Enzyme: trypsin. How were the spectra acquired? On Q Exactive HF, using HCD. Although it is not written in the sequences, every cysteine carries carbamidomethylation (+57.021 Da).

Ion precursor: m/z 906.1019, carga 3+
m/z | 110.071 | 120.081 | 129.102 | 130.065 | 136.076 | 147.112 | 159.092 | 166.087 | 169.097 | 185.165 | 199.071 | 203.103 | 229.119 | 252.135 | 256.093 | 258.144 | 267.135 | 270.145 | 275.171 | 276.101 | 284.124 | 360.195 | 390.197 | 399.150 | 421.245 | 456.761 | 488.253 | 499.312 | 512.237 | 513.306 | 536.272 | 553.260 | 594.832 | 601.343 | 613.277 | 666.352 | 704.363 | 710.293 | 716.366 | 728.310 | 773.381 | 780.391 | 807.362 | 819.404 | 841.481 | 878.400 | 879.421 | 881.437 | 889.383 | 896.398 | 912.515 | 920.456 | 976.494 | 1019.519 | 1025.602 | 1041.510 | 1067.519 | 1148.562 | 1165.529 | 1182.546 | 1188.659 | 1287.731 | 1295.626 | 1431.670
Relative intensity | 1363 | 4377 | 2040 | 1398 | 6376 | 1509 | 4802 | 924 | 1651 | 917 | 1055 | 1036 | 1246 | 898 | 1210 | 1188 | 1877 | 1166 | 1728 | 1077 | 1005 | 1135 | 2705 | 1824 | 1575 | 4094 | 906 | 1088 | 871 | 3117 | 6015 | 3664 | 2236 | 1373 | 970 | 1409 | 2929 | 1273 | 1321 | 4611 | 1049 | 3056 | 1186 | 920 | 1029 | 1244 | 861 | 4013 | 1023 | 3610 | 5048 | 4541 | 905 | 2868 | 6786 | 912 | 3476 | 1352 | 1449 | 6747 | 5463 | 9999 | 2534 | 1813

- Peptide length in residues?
  Residue count: 23.

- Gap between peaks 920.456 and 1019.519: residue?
  A residue mass of 99.068, that of valine (V), matches the observed gap of 99.063.

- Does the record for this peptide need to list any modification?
  Reportable modification: yes; oxidation on M3 and deamidation on N6.

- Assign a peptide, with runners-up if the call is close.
  1. LVM[+15.9949]QLN[+0.9840]GFVEGSEIDWTNLYDQK | confident

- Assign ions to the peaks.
  1182.546 y9, 136.076 imm(Y), 159.092 imm(W), 920.456 b8, 120.081 imm(F), 881.437 y7, 553.260 y4, 1067.519 y8, 780.391 y6, 1019.519 b9, 390.197 y3, 1295.626 y10, 129.102 y1-H2O, 275.171 y2, 147.112 y1, 1165.529 y9-NH3, 666.352 y5, 601.343 b5, 1148.562 b10, 716.366 b6, 229.119 LN[+0.9840] internal, 258.144 y2-NH3, 360.195 b3, 276.101 M[+15.9949]Q internal, 773.381 b7, 185.165 a2, 488.253 b4

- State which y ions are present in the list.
  y1, y2, y3, y4, y5, y6, y7, y8, y9 and y10.